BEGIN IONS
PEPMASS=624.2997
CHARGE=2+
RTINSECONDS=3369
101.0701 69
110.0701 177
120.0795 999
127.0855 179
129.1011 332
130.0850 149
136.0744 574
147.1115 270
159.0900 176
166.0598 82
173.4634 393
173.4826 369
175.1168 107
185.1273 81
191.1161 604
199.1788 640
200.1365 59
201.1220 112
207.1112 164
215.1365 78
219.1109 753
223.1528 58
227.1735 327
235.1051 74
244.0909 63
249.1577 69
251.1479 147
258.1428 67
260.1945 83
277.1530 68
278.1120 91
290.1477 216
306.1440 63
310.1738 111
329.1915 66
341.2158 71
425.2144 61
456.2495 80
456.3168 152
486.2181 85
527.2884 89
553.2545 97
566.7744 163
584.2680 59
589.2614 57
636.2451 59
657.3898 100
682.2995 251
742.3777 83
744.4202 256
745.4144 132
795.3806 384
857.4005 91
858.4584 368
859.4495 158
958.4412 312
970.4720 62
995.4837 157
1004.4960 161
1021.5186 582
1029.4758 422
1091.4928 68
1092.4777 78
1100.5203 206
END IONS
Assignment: FAAYLENEYK
Assignment confidence: 99%
Alternatives: none
Theoretical neutral mass: 1246.5870 Da | Explained intensity: 49% | Cleavages seen: 8 of 9
Labelled peaks: 120.08 imm. F; 129.10 y1-H2O; 130.09 y1-NH3; 136.07 imm. Y; 147.11 y1; 191.12 a2; 207.11 internal AY-CO; 219.11 b2; 235.11 internal AY; 244.09 internal EN; 249.16 internal YL-CO; 277.15 internal YL; 290.15 b3; 306.14 internal AAY; 310.17 y2; 486.22 internal LENE; 553.25 y4; 682.30 y5; 795.38 y6; 958.44 y7; 1029.48 y8; 1100.52 y9
Probably co-isolated: LLYNSSNPVLK/2 at m/z 624.35, with 227.17 b2; 260.19 y2; 456.32 y4; 657.39 y6; 744.42 y7; 858.46 y8; 1021.52 y9

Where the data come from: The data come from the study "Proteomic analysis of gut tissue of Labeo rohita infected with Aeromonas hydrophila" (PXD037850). Sample from Labeo rohita. Experimental condition: material: intestine tissue; treatment: vehicle (PBS injection); time: 48 hours post infection. Digestion protease: trypsin. MS/MS on Orbitrap Fusion, fragmentation by HCD.